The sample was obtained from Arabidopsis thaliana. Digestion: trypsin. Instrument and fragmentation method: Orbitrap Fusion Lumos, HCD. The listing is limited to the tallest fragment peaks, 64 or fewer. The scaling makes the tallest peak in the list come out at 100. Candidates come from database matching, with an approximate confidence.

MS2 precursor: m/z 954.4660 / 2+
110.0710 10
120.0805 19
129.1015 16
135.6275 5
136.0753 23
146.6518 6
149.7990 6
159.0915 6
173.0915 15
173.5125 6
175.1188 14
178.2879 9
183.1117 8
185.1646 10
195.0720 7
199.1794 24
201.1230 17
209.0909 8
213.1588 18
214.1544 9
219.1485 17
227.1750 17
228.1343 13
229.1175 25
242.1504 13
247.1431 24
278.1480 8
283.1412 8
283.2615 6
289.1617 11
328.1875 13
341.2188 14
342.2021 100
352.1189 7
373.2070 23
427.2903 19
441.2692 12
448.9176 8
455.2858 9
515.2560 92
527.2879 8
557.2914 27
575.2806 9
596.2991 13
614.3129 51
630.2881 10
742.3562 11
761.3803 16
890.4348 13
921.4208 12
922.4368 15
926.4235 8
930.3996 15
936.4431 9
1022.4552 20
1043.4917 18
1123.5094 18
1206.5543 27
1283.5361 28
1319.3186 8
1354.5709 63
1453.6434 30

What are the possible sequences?
LLDIVAC(cam)TTC(cam)FGPSPEK (almost certain)

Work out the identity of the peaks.
- b3, 342.2021
- y12, 1354.5709
- y6, 614.3129
- y13, 1453.6434
- y11, 1283.5361
- y5, 557.2914
- LD internal, 229.1175
- a2, 199.1794
- y3, 373.2070
- y9, 1022.4552
- a4, 427.2903
- imm. F, 120.0805
- y10, 1123.5094
- IV internal, 213.1588
- LD-28 internal, 201.1230
- b2, 227.1750
- y7, 761.3803
- y1-18, 129.1015
- DIV internal, 328.1875
- y6-18, 596.2991
- LDIV internal, 441.2692
- IV-28 internal, 185.1646
- b4, 455.2858

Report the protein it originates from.
Protein REDUCED CHLOROPLAST COVERAGE 1 (REC1, F4HS99), residues 111 to 127; the same sequence is also encoded elsewhere (other genes: 4).